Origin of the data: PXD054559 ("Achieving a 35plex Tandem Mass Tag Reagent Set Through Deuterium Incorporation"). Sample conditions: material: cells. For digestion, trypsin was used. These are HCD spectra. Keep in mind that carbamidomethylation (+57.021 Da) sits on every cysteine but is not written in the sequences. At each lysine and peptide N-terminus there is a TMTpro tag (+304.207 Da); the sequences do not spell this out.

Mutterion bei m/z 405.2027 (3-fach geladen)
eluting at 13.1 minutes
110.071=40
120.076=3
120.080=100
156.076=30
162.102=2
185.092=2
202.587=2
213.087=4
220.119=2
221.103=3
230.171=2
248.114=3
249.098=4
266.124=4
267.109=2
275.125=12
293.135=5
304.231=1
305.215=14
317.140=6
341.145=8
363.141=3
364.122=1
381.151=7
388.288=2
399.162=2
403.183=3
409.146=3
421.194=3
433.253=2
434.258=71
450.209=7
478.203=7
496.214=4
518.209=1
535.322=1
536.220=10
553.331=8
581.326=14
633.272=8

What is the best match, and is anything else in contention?
EFPDQHH, probability 99%

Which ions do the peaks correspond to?
- 120.08: immonium F
- 434.26: b1
- 110.07: immonium H
- 156.08: y1
- 305.22: tag ion
- 581.33: b2
- 275.13: y2-18
- 536.22: y4
- 553.33: a2
- 633.27: y5
- 341.15: internal PDQ
- 381.15: internal DQH
- 478.20: internal PDQH
- 317.14: y5^2+
- 293.14: y2
- 213.09: internal PD
- 266.12: internal QH
- 403.18: y3-18
- 421.19: y3
- 185.09: internal PD-28
- 202.59: y3-17^2+
- 518.21: y4-18

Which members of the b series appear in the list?
b1 and b2.

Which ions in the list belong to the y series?
y1, y2, y3, y4 and y5.

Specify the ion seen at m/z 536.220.
m/z 536.220 is due to y4, that is, the last 4 residues (DQHH), charge 1+.